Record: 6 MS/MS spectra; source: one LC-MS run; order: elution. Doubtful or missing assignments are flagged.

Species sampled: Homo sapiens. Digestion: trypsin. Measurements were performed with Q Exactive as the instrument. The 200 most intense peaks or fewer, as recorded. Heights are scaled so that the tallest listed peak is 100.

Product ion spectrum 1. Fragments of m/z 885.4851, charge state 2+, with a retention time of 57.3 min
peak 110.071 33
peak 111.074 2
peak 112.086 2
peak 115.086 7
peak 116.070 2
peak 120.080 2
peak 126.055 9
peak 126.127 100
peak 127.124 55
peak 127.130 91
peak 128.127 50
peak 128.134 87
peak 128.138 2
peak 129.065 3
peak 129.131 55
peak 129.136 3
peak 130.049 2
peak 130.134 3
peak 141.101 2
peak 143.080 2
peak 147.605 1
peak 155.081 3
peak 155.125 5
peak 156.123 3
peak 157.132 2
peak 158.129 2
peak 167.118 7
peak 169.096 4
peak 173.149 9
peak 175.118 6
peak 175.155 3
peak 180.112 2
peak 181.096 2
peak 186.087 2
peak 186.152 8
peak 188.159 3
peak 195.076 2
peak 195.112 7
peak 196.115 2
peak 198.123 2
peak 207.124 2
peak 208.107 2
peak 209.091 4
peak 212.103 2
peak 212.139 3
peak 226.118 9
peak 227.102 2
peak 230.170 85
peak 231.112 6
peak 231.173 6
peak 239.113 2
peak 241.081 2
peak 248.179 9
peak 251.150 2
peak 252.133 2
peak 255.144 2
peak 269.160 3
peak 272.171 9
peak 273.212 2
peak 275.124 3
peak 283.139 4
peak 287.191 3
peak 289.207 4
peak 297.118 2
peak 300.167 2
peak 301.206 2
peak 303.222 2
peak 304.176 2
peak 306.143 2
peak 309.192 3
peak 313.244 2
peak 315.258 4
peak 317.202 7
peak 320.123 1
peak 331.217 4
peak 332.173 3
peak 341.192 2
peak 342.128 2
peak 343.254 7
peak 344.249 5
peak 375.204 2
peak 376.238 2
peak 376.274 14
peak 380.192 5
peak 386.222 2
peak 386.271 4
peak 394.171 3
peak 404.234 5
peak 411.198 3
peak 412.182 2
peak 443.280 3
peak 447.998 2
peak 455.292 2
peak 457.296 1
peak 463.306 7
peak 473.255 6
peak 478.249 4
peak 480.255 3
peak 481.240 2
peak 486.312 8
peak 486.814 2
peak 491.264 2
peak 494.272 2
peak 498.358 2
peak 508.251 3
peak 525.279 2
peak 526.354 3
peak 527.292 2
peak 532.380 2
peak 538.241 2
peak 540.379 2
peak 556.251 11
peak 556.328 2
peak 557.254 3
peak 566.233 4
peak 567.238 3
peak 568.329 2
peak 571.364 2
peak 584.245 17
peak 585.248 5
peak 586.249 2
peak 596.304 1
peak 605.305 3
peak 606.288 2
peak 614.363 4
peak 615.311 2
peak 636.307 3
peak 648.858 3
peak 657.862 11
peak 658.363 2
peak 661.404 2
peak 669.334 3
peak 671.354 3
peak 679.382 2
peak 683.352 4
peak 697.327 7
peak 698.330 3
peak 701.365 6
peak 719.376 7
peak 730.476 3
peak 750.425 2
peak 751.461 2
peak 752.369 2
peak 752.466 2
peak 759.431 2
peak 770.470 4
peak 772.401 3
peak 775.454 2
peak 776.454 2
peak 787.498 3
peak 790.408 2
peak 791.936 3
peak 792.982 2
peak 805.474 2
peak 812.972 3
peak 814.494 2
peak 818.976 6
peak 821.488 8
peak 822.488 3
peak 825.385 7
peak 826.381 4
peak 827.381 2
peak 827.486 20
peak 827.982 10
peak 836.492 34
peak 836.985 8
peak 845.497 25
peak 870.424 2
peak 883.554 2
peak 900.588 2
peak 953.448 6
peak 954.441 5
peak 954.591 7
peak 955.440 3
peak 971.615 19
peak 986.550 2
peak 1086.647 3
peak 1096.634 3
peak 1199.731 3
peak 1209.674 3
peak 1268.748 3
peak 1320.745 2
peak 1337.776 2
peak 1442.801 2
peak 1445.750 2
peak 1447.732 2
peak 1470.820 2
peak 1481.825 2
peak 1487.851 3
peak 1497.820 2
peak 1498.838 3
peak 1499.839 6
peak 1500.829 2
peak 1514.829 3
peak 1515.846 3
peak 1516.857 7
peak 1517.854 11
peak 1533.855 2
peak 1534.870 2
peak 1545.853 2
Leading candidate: [TMT6plex]-SSS[Phospho]LDALGPTRK[TMT6plex], probability 98%
Precursor mass error: +3.7 ppm; Explained intensity: 52%; Bonds covered: 10 of 11; Species: Homo sapiens
Fragment matches: 376.27 is y1+, 532.38 is y2+, 730.48 is y4+, 787.50 is y5+, 900.59 is y6+, 971.62 is y7+, 486.31 is y7++, 1086.65 is y8+, 1199.73 is y9+, 317.20 is b1+, 404.23 is b2+, 770.47 is y5-NH3+, 883.55 is y6-NH3+, 954.59 is y7-NH3+, 1268.75 is y10-H3PO4+, 386.22 is b2-H2O+, 473.26 is b3-H3PO4+, 701.37 is b5-H3PO4+, 772.40 is b6-H3PO4+, 648.86 is b11-H3PO4++, 289.21 is a1+, 376.24 is a2+, 836.49 is precursor-H3PO4++, 112.09 is imm. R-NH3, 230.17 is cleaved tag, 126.13 is reporter, 127.12 is reporter, 127.13 is reporter, 128.13 is reporter, 128.13 is reporter, 128.14 is reporter, 129.13 is reporter, 129.14 is reporter, 130.13 is reporter, 231.17 is cleaved tag iso1, 486.81 is y7++ iso1

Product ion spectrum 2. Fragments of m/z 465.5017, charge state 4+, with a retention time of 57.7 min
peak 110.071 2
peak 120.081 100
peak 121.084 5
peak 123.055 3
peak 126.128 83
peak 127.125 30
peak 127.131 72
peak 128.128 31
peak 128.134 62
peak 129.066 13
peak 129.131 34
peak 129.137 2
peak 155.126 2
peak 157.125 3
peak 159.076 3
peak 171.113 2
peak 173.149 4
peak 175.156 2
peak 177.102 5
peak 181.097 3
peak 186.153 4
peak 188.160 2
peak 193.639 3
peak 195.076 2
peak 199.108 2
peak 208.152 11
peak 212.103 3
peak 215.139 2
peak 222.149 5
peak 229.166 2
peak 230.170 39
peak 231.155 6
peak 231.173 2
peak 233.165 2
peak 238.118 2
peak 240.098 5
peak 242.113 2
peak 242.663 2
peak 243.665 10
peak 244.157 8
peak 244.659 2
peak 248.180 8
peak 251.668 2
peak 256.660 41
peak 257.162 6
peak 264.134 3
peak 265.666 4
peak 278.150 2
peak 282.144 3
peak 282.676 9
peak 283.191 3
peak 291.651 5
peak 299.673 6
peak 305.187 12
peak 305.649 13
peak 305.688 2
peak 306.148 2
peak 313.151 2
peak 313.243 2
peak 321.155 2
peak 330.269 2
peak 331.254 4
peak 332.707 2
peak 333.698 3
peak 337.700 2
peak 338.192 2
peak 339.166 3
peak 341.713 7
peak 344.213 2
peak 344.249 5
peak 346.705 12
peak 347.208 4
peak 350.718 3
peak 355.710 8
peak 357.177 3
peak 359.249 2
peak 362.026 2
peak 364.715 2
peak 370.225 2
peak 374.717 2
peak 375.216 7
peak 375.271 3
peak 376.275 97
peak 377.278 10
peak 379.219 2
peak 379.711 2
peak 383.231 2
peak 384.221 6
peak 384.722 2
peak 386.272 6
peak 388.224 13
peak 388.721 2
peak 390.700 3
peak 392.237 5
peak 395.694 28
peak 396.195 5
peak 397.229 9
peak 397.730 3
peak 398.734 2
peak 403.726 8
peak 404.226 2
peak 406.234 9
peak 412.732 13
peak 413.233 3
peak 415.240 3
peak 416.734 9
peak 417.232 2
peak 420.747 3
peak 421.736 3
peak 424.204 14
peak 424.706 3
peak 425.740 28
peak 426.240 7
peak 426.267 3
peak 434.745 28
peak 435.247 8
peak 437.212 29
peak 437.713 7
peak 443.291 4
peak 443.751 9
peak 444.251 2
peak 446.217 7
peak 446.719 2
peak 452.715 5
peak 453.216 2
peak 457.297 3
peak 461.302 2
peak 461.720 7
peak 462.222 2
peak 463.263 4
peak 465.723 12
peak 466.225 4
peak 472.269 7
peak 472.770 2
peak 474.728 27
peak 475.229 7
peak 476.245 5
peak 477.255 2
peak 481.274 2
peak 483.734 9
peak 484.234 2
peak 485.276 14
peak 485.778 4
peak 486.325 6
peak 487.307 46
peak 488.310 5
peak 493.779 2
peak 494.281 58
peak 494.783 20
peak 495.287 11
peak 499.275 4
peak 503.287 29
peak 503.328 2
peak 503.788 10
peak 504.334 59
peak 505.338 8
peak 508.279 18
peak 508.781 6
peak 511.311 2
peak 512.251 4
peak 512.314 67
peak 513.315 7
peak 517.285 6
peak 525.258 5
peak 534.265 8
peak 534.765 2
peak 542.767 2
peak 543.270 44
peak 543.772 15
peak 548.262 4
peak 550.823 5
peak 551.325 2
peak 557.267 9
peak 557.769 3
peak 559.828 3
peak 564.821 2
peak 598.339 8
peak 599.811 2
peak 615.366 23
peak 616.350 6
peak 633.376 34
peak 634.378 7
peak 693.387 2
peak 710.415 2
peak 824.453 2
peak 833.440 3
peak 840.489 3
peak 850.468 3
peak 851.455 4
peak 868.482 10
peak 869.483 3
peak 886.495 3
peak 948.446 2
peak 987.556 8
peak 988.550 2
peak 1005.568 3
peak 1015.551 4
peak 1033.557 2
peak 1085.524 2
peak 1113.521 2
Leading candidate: [TMT6plex]-RGS[Phospho]PTTGFIEQK[TMT6plex], probability 99%
Precursor mass error: +1.1 ppm; Explained intensity: 61%; Bonds covered: 8 of 11; Species: Homo sapiens
Fragment matches: 376.28 is y1+, 504.33 is y2+, 633.38 is y3+, 386.27 is b1+, 193.64 is b1++, 443.29 is b2+, 222.15 is b2++, 305.65 is b3++, 483.73 is b7++, 1113.52 is b8+, 557.27 is b8++, 359.25 is y1-NH3+, 486.33 is y2-H2O+, 487.31 is y2-NH3+, 244.16 is y2-NH3++, 615.37 is y3-H2O+, 616.35 is y3-NH3+, 426.27 is b2-NH3+, 512.31 is b3-H3PO4+, 256.66 is b3-H3PO4++, 305.19 is b4-H3PO4++, 710.42 is b5-H3PO4+, 355.71 is b5-H3PO4++, 395.69 is b5-H2O++, 406.23 is b6-H3PO4++, 446.22 is b6-H2O++, 868.48 is b7-H3PO4+, 948.45 is b7-H2O+, 434.75 is b7-H3PO4++, 474.73 is b7-H2O++, 1015.55 is b8-H3PO4+, 508.28 is b8-H3PO4++, 548.26 is b8-H2O++, 564.82 is b9-H3PO4++, 159.08 is internal TG, 171.11 is internal PT-CO, 181.10 is internal PT-H2O, 199.11 is internal PT, 357.18 is internal PTTG, 120.08 is imm. F, 230.17 is cleaved tag, 126.13 is reporter, 127.13 is reporter, 127.13 is reporter, 128.13 is reporter, 128.13 is reporter, 129.13 is reporter, 129.14 is reporter, 121.08 is imm. F iso1, 231.17 is cleaved tag iso1, 244.66 is y2-NH3++ iso1, 257.16 is b3-H3PO4++ iso1, 305.69 is b4-H3PO4++ iso1, 306.15 is b3++ iso1, 377.28 is y1+ iso1, 396.20 is b5-H2O++ iso1, 435.25 is b7-H3PO4++ iso1, 446.72 is b6-H2O++ iso1, 475.23 is b7-H2O++ iso1, 484.23 is b7++ iso1, 488.31 is y2-NH3+ iso1, 505.34 is y2+ iso1, 508.78 is b8-H3PO4++ iso1, 513.32 is b3-H3PO4+ iso1, 557.77 is b8++ iso1, 634.38 is y3+ iso1, 869.48 is b7-H3PO4+ iso1

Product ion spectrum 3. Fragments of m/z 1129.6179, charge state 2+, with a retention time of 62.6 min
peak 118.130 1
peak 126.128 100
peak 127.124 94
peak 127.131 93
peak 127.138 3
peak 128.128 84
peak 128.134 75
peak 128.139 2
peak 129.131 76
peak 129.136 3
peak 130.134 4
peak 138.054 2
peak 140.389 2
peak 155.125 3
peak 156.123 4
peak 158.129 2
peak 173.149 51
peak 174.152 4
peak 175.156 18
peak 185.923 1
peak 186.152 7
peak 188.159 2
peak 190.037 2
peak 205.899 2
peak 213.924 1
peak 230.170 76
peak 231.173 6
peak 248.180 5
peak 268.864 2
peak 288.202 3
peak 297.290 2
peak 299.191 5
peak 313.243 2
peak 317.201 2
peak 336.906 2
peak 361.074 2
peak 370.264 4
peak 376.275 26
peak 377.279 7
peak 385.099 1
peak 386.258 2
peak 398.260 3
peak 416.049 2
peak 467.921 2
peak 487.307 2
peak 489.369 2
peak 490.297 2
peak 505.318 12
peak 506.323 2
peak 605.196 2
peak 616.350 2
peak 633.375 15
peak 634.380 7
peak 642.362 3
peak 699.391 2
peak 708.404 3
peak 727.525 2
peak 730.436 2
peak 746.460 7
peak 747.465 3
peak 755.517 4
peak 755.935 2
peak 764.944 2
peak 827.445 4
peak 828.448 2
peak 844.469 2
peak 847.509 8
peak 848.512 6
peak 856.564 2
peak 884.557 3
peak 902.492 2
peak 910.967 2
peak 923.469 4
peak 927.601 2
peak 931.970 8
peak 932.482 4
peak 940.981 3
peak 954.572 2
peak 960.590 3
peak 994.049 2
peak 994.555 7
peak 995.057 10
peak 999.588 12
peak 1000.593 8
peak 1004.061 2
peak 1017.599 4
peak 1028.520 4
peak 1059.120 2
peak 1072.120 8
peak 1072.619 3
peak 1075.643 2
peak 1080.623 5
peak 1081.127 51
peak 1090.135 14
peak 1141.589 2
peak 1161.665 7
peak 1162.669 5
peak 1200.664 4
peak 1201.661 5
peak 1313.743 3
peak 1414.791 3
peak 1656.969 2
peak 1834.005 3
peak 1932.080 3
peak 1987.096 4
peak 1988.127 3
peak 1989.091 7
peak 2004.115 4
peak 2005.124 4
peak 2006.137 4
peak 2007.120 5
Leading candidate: [TMT6plex]-S[Phospho]VK[TMT6plex]EDSNLTLQEK[TMT6plex], probability 99%
Precursor mass error: +1.6 ppm; Explained intensity: 69%; Bonds covered: 7 of 12; Species: Homo sapiens
Fragment matches: 376.28 is y1+, 505.32 is y2+, 633.38 is y3+, 746.46 is y4+, 847.51 is y5+, 960.59 is y6+, 1161.67 is y8+, 487.31 is y2-H2O+, 616.35 is y3-NH3+, 398.26 is b2-H3PO4+, 755.52 is b3-H3PO4+, 884.56 is b4-H3PO4+, 999.59 is b5-H3PO4+, 1200.66 is b7-H3PO4+, 1313.74 is b8-H3PO4+, 1414.79 is b9-H3PO4+, 1080.62 is precursor-H3PO4++, 230.17 is cleaved tag, 126.13 is reporter, 127.12 is reporter, 127.13 is reporter, 127.14 is reporter, 128.13 is reporter, 128.13 is reporter, 128.14 is reporter, 129.13 is reporter, 129.14 is reporter, 130.13 is reporter, 231.17 is cleaved tag iso1, 377.28 is y1+ iso1, 506.32 is y2+ iso1, 634.38 is y3+ iso1, 747.47 is y4+ iso1, 848.51 is y5+ iso1, 1000.59 is b5-H3PO4+ iso1, 1162.67 is y8+ iso1, 1201.66 is b7-H3PO4+ iso1

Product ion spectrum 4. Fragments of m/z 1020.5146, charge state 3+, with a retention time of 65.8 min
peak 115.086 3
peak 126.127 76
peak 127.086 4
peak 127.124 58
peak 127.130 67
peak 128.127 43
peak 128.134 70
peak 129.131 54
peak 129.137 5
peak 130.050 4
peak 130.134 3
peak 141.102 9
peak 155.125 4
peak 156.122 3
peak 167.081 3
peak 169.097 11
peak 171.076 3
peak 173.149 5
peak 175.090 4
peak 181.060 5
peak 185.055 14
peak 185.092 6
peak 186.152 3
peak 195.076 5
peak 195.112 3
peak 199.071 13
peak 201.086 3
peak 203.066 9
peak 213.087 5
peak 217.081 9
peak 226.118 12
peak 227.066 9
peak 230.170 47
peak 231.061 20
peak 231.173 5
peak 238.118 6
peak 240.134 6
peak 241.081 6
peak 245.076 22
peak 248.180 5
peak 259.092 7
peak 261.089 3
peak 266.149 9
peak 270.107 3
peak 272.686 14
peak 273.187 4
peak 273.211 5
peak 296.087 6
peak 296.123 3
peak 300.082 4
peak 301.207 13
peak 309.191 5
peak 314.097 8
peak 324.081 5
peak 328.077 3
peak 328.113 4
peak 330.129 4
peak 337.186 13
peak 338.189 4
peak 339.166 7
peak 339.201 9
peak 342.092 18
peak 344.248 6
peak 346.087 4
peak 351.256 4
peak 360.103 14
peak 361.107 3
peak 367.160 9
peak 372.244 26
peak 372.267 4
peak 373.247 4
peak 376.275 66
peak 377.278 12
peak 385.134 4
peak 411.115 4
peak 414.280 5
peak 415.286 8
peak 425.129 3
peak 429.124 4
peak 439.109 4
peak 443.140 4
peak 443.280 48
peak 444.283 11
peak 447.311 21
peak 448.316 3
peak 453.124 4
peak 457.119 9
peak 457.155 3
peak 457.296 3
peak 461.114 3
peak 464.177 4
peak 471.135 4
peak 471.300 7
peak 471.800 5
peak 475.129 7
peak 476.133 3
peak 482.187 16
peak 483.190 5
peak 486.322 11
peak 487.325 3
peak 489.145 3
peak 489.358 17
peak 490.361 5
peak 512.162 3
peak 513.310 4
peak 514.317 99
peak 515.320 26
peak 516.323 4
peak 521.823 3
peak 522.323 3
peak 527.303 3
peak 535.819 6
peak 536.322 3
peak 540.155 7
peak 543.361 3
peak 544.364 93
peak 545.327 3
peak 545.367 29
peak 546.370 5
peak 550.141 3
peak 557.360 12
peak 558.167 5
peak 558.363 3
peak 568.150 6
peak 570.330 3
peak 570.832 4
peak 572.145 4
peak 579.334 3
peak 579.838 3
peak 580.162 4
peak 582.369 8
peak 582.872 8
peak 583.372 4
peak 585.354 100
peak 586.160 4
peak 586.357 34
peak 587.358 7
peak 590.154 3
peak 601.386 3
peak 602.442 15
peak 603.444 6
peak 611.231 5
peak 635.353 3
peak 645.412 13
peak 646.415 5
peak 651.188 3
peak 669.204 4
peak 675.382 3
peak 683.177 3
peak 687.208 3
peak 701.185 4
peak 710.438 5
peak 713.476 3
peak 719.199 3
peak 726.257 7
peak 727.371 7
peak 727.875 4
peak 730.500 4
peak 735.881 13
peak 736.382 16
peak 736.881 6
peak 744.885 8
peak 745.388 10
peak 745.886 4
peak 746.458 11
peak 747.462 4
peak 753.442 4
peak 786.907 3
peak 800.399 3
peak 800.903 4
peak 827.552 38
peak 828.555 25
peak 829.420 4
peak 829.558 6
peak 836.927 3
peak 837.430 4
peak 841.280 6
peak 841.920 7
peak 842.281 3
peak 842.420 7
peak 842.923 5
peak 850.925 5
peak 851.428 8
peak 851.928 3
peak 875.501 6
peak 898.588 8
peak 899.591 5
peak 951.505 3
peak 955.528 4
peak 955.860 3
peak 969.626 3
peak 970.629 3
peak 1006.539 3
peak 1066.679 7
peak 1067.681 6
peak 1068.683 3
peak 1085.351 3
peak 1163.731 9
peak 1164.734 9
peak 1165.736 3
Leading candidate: [TMT6plex]-K[TMT6plex]RES[Phospho]ESESDET[Phospho]PPAAPQLIK[TMT6plex], probability 90%
Precursor mass error: -0.5 ppm; Explained intensity: 37%; Bonds covered: 10 of 19; Species: Homo sapiens
Fragment matches: 376.28 is y1+, 489.36 is y2+, 602.44 is y3+, 730.50 is y4+, 827.55 is y5+, 414.28 is y5++, 898.59 is y6+, 969.63 is y7+, 1066.68 is y8+, 1163.73 is y9+, 582.37 is y9++, 372.27 is b2++, 713.48 is y4-NH3+, 829.42 is y13-H2O++, 471.30 is b4-H3PO4++, 535.82 is b5-H3PO4++, 579.33 is b6-H3PO4++, 744.89 is b9-H3PO4++, 230.17 is cleaved tag, 126.13 is reporter, 127.12 is reporter, 127.13 is reporter, 128.13 is reporter, 128.13 is reporter, 129.13 is reporter, 129.14 is reporter, 130.13 is reporter, 231.17 is cleaved tag iso1, 377.28 is y1+ iso1, 471.80 is b4-H3PO4++ iso1, 490.36 is y2+ iso1, 536.32 is b5-H3PO4++ iso1, 579.84 is b6-H3PO4++ iso1, 582.87 is y9++ iso1, 583.37 is y9++ iso2, 603.44 is y3+ iso1, 745.39 is b9-H3PO4++ iso1, 745.89 is b9-H3PO4++ iso2, 828.56 is y5+ iso1, 829.56 is y5+ iso2, 899.59 is y6+ iso1, 970.63 is y7+ iso1, 1067.68 is y8+ iso1, 1068.68 is y8+ iso2, 1164.73 is y9+ iso1, 1165.74 is y9+ iso2

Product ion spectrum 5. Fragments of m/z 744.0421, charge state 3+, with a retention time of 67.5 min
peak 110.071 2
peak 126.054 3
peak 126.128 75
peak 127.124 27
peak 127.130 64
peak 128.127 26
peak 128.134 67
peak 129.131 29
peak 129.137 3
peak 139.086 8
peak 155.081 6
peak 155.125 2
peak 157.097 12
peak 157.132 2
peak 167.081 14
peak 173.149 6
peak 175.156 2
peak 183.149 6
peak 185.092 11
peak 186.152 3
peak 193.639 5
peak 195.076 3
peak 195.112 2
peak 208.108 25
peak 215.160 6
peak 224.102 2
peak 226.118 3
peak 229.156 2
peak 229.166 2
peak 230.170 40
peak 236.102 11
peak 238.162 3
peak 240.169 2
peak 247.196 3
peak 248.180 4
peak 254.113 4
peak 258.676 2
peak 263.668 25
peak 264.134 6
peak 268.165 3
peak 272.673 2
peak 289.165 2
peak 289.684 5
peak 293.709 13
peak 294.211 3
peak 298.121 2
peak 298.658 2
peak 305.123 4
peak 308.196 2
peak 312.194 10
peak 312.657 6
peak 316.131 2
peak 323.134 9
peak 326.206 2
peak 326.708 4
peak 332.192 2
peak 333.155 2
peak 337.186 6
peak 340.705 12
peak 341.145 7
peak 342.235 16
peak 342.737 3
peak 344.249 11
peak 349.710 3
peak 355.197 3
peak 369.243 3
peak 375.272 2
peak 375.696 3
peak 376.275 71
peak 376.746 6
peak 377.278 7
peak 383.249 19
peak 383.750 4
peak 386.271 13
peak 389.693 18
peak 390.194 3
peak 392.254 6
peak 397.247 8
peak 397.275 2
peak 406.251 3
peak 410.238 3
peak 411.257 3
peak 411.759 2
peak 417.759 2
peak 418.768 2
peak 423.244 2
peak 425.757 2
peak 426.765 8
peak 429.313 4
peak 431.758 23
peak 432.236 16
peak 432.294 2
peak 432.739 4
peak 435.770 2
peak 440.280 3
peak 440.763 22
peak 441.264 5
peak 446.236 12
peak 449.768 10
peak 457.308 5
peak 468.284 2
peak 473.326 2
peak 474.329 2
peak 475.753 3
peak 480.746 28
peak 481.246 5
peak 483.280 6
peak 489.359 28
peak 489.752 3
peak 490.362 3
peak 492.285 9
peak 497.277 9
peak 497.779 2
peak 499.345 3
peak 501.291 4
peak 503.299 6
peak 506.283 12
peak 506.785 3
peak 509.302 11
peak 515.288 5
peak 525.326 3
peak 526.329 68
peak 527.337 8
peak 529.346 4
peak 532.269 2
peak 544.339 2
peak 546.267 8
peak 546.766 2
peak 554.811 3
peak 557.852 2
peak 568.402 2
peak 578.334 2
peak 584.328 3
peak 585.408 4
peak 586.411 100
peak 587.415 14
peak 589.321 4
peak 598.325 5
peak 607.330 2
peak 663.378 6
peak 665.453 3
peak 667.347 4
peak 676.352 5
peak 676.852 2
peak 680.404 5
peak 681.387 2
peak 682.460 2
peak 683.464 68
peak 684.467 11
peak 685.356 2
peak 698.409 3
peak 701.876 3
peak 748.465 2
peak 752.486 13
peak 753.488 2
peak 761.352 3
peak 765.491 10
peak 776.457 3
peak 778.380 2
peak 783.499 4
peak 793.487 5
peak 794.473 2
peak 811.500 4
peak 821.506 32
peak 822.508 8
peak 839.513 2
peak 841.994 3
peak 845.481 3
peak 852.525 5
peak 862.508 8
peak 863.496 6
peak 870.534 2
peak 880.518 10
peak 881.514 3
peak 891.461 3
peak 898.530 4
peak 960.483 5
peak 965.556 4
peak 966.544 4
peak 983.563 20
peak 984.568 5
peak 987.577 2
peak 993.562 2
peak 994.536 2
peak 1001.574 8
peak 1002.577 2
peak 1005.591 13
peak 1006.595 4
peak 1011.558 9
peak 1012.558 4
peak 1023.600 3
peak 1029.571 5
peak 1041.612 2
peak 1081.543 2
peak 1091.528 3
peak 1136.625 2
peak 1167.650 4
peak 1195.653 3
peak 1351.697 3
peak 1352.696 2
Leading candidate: [TMT6plex]-RAS[Phospho]PGLSMPSSS[Phospho]PPIK[TMT6plex], probability 98%
Precursor mass error: +0.4 ppm; Explained intensity: 65%; Bonds covered: 10 of 15; Species: Homo sapiens
Fragment matches: 376.28 is y1+, 489.36 is y2+, 586.41 is y3+, 293.71 is y3++, 683.46 is y4+, 342.24 is y4++, 386.27 is b1+, 193.64 is b1++, 457.31 is b2+, 229.16 is b2++, 312.66 is b3++, 778.38 is b5+, 389.69 is b5++, 891.46 is b6+, 446.24 is b6++, 489.75 is b7++, 568.40 is y3-H2O+, 665.45 is y4-H2O+, 752.49 is y5-H3PO4+, 376.75 is y5-H3PO4++, 839.51 is y6-H3PO4+, 1023.60 is y8-H3PO4+, 440.28 is b2-NH3+, 526.33 is b3-H3PO4+, 263.67 is b3-H3PO4++, 312.19 is b4-H3PO4++, 680.40 is b5-H3PO4+, 761.35 is b5-NH3+, 340.71 is b5-H3PO4++, 793.49 is b6-H3PO4+, 397.25 is b6-H3PO4++, 880.52 is b7-H3PO4+, 960.48 is b7-H2O+, 440.76 is b7-H3PO4++, 480.75 is b7-H2O++, 1011.56 is b8-H3PO4+, 1091.53 is b8-H2O+, 506.28 is b8-H3PO4++, 546.27 is b8-H2O++, 554.81 is b9-H3PO4++, 1195.65 is b10-H3PO4+, 598.33 is b10-H3PO4++, 429.31 is a2+, 155.08 is internal PG, 157.10 is internal PS-CO, 167.08 is internal PS-H2O, 185.09 is internal PS, 195.11 is internal PP, 268.17 is internal PGL, 298.12 is internal SMP-H2O, 308.20 is internal PPI, 316.13 is internal SMP, 355.20 is internal PGLS, 230.17 is cleaved tag, 126.13 is reporter, 127.12 is reporter, 127.13 is reporter, 128.13 is reporter, 128.13 is reporter, 129.13 is reporter, 129.14 is reporter, 294.21 is y3++ iso1, 342.74 is y4++ iso1, 377.28 is y1+ iso1, 390.19 is b5++ iso1, 441.26 is b7-H3PO4++ iso1, 481.25 is b7-H2O++ iso1, 490.36 is y2+ iso1, 506.79 is b8-H3PO4++ iso1, 527.34 is b3-H3PO4+ iso1, 546.77 is b8-H2O++ iso1, 587.42 is y3+ iso1, 684.47 is y4+ iso1, 753.49 is y5-H3PO4+ iso1, 881.51 is b7-H3PO4+ iso1, 1012.56 is b8-H3PO4+ iso1

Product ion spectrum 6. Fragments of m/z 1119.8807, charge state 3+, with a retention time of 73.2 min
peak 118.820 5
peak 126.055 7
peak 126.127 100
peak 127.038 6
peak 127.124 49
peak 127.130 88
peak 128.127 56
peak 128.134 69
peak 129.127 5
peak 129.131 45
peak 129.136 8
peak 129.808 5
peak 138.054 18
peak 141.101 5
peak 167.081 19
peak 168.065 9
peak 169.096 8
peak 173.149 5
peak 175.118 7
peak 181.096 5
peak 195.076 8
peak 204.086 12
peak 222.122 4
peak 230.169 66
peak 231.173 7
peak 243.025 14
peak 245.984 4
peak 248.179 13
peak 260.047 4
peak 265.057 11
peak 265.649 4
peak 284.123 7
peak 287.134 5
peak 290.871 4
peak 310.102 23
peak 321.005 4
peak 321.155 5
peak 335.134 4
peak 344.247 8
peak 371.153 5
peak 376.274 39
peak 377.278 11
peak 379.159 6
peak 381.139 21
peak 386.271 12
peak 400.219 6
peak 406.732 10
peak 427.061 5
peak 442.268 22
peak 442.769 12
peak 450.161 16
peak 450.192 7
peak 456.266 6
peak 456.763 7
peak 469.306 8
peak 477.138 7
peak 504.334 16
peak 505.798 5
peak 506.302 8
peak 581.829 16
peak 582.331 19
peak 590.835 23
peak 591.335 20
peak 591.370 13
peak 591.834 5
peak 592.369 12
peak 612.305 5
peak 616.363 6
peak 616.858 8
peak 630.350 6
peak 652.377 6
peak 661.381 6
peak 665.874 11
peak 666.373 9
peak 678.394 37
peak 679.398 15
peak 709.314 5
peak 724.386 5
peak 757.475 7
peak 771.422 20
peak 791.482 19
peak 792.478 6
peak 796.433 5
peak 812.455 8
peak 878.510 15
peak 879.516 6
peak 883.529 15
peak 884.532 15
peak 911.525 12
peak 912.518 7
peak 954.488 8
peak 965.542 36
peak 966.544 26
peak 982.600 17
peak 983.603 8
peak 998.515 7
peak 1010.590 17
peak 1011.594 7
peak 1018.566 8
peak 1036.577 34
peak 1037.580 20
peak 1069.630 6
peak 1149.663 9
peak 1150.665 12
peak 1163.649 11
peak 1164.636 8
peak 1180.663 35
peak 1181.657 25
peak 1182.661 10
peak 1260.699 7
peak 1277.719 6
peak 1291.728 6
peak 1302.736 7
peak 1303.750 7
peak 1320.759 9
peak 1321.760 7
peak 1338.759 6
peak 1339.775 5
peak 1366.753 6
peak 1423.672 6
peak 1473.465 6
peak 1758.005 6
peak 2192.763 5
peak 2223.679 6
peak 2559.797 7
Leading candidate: [TMT6plex]-RTPNNVVST[Phospho]PAPS[Phospho]PDASQLASSLSSQK[TMT6plex], probability 60%; or [TMT6plex]-RTPNNVVST[Phospho]PAPSPDAS[Phospho]QLASSLSSQK[TMT6plex], probability 15%; or [TMT6plex]-RTPNNVVS[Phospho]TPAPS[Phospho]PDASQLASSLSSQK[TMT6plex], probability 5%
Species: Homo sapiens
Fragment matches, assuming the first: 376.27 is y1+, 504.33 is y2+, 591.37 is y3+, 678.39 is y4+, 791.48 is y5+, 878.51 is y6+, 965.54 is y7+, 1036.58 is y8+, 1149.66 is y9+, 1277.72 is y10+, 386.27 is b1+, 812.46 is b5+, 406.73 is b5++, 911.53 is b6+, 456.27 is b6++, 1010.59 is b7+, 505.80 is b7++, 1018.57 is y8-H2O+, 1260.70 is y10-NH3+, 630.35 is y10-H2O++, 469.31 is b2-H2O+, 1180.66 is b9-H3PO4+, 590.84 is b9-H3PO4++, 883.53 is a6+, 982.60 is a7+, 284.12 is internal PDA, 287.13 is internal ASQ, 371.15 is internal PDAS, 400.22 is internal NVVS, 477.14 is internal PS[Phospho]PD, 230.17 is cleaved tag, 126.13 is reporter, 127.12 is reporter, 127.13 is reporter, 128.13 is reporter, 128.13 is reporter, 129.13 is reporter, 129.13 is reporter, 129.14 is reporter, 231.17 is cleaved tag iso1, 377.28 is y1+ iso1, 591.34 is b9-H3PO4++ iso1, 591.83 is b9-H3PO4++ iso2, 679.40 is y4+ iso1, 792.48 is y5+ iso1, 879.52 is y6+ iso1, 884.53 is a6+ iso1, 966.54 is y7+ iso1, 983.60 is a7+ iso1, 1011.59 is b7+ iso1, 1037.58 is y8+ iso1, 1150.67 is y9+ iso1, 1181.66 is b9-H3PO4+ iso1, 1182.66 is b9-H3PO4+ iso2